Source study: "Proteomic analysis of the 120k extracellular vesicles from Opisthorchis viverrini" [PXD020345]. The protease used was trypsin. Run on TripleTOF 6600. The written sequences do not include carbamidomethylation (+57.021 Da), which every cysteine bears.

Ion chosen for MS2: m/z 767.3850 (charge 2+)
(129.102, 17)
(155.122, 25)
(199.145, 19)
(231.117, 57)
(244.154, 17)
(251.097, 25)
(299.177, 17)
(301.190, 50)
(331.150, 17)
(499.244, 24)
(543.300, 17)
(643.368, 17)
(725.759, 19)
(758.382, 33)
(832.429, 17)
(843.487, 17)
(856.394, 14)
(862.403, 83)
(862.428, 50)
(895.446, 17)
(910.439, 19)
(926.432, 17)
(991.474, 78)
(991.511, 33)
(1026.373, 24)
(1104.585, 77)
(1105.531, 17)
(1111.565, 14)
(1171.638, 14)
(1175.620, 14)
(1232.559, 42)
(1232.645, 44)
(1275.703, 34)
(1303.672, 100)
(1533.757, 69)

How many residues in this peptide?
Residues: 15.

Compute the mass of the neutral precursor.
That works out to 1532.755 Da: (m/z − 1.00728) × 2.

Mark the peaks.
301.19,y3
862.43,y8
991.47,y9
1104.59,y10
1175.62,y11
1232.65,y12
1303.67,y13
231.12,b2
543.30,b6
129.10,y1-H2O
758.38,prec-H2O++
1533.76,prec
331.15,internal MAGA

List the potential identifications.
{"VMAGALEGDEFIGPK": "99%"}

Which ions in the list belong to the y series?
y3, y8, y9, y10, y11, y12 and y13.

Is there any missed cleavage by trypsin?
The peptide contains none.

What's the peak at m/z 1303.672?
Peak m/z 1303.672 -> y13: the last 13 residues (AGALEGDEFIGPK), charge 1+.

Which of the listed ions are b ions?
b2 and b6.